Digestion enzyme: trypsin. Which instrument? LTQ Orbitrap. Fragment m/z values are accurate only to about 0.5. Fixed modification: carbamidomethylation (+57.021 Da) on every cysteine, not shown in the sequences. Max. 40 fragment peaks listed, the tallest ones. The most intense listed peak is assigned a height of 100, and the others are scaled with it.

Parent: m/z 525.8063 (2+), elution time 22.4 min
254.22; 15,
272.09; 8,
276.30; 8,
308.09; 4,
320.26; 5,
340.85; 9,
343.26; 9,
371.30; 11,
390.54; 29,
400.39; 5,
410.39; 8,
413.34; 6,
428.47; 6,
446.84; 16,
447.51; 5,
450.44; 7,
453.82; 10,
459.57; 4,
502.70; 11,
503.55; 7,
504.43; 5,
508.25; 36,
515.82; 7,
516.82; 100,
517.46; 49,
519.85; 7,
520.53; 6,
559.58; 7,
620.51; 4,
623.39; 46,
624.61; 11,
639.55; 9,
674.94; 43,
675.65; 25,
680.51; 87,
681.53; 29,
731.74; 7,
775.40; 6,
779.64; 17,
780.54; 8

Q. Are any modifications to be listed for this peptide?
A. No modification to report.

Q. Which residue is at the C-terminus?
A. Arginine, symbol R.

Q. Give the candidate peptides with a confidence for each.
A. GTLVGPLHTR
Confidence: 99%
Alternatives: nothing close

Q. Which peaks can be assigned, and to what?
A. 254.22 (b3-H2O), 272.09 (b3), 276.30 (y2), 340.85 (y6 2+), 343.26 (a4), 371.30 (b4), 390.54 (y7 2+), 400.39 (a5), 410.39 (b5-H2O), 413.34 (y3), 428.47 (b5), 446.84 (y8 2+), 516.82 (precursor-H2O 2+), 620.51 (b7-H2O), 623.39 (y5), 680.51 (y6), 681.53 (y6 isotope), 775.40 (b8), 779.64 (y7), 780.54 (y7 isotope)

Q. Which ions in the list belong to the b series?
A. b3, b4, b5 and b8.

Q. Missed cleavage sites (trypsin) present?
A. The peptide contains none.

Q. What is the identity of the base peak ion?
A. The m/z 516.82 peak is precursor-H2O 2+, meaning the whole peptide after loss of water.